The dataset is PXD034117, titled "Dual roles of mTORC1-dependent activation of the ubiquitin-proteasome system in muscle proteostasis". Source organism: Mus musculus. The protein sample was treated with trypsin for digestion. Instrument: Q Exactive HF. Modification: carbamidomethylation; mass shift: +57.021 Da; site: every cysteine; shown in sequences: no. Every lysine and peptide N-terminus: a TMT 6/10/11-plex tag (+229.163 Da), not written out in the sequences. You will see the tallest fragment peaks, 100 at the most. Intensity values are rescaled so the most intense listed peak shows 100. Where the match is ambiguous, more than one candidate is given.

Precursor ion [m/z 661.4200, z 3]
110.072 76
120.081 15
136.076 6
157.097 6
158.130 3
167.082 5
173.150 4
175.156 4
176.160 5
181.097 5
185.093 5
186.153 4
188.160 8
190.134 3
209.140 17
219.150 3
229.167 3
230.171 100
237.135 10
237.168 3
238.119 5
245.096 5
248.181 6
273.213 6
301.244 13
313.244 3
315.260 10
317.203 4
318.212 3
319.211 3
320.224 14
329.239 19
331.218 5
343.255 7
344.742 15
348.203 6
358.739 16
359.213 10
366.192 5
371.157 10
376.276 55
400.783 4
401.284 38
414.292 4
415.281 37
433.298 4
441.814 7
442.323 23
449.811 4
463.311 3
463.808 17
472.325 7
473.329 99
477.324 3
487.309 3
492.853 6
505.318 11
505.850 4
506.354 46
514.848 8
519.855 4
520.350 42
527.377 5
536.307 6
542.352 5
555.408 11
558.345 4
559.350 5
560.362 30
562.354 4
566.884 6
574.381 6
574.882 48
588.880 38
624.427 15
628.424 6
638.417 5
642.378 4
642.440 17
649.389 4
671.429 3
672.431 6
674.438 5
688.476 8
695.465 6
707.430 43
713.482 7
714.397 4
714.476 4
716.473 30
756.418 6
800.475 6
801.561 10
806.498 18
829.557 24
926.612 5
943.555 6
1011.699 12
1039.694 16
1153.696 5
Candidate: EKIPLHVFSPK (99%)
PTMs: only the fixed ones; Molecular formula: C86[13C]12H159N18[15N]3O21; Matched intensity: 59%; Bonds covered: 10 of 10; Precursor neutral mass: 1981.238 Da
Fragment matches: 110.072 = imm. H, 120.081 = imm. F, 157.097 = int. SP-CO, 167.082 = int. SP-H2O, 185.093 = int. SP, 209.140 = int. HV-CO, 230.171 = cleaved tag, 237.135 = int. HV, 237.168 = y2²⁺, 331.218 = a1, 348.203 = int. PLH, 358.739 = b2²⁺, 359.213 = b1, 376.276 = y1, 415.281 = b3²⁺, 463.808 = b4²⁺, 473.329 = y2, 520.350 = b5²⁺, 542.352 = y3-H2O, 560.362 = y3, 588.880 = b6²⁺, 638.417 = b7²⁺, 688.476 = a2, 707.430 = y4, 716.473 = b2, 801.561 = a3, 806.498 = y5, 829.557 = b3, 926.612 = b4, 943.555 = y6, 1011.699 = a5, 1039.694 = b5, 1153.696 = y8